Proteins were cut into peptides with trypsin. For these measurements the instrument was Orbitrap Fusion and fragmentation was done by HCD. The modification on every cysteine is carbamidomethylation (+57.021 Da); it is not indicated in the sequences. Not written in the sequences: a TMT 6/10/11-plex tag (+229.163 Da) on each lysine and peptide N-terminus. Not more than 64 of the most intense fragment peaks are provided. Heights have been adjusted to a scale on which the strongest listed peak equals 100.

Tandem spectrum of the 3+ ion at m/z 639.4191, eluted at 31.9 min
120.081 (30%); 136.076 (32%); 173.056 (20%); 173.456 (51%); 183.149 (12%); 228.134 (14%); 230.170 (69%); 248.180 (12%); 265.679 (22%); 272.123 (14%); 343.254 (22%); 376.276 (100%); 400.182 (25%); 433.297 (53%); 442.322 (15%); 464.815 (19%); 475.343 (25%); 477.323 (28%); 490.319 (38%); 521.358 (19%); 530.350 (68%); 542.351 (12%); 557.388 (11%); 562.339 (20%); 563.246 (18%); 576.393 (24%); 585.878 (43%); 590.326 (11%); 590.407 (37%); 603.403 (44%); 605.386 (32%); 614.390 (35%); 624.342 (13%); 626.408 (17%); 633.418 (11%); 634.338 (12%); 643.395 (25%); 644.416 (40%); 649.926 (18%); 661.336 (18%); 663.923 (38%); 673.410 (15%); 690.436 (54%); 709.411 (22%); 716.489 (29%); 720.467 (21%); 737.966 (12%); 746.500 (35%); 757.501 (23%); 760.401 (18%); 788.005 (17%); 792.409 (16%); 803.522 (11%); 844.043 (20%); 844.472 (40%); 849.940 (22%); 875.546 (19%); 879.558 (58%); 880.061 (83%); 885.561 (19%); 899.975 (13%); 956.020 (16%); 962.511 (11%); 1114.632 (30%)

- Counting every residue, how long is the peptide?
  11 residues in total.

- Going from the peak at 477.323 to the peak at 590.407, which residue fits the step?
  Gap of 113.084 observed, consistent with residue mass 113.084 for leucine or isoleucine (L/I).

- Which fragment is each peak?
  {"376.28": "y(1) +K", "477.32": "y(2) +T", "590.41": "y(3) +I", "746.50": "y(5) +GV", "875.55": "y(6) +E", "737.97": "y(9)^2+ +KEL", "343.25": "b(1) +L", "442.32": "b(2) +V", "464.82": "b(4)^2+ +KE", "521.36": "b(5)^2+ +L", "585.88": "b(6)^2+ +E", "614.39": "b(7)^2+ +G", "663.92": "b(8)^2+ +V", "720.47": "b(9)^2+ +I", "605.39": "b(7)-H2O^2+", "633.42": "p-H2O^3+", "230.17": "intact tag"}

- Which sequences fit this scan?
  LVKELEGVITK, probability 99%

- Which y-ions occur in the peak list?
  y1, y2, y3, y5, y6 and y9.

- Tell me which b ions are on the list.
  b1, b2, b4, b5, b6, b7, b8 and b9.

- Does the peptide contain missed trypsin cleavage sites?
  1, namely after K3.